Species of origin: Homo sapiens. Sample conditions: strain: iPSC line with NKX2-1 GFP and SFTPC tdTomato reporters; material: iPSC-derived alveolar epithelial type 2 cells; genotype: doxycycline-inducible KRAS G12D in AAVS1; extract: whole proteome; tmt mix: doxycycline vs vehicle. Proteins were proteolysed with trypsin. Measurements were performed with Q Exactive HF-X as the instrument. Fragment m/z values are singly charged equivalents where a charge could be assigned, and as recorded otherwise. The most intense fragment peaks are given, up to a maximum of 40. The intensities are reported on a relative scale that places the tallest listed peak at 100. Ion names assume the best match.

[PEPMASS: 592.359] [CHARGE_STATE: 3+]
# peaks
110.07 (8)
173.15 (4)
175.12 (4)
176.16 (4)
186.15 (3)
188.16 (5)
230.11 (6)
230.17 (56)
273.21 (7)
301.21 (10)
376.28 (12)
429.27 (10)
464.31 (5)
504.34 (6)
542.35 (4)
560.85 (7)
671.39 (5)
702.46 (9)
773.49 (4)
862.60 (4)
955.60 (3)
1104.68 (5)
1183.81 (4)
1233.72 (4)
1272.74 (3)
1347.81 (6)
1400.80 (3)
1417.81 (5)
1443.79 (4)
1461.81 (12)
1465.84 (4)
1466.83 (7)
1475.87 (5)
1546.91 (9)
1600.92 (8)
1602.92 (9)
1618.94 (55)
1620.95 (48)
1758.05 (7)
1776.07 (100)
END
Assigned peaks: 230.17 [cleaved tag]; 376.28 [y1]; 429.27 [b2]; 301.21 [b1]; 273.21 [a1]; 504.34 [y2]; 671.39 [b4]; 1104.68 [y5]; 1233.72 [y6]; 542.35 [b3]
Match: (+229.16)-AQLENEK(+229.16)QK(+229.16) (90%)
Modifications: a TMT 6/10/11-plex tag on the N-terminus, a TMT 6/10/11-plex tag on K7 and a TMT 6/10/11-plex tag on K9
Molecular formula: C69[13C]12H138N17[15N]3O23
Calculated monoisotopic mass: 1774.0557 Da
Backbone bonds with an ion: 6 of 8
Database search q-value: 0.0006
Organism: Homo sapiens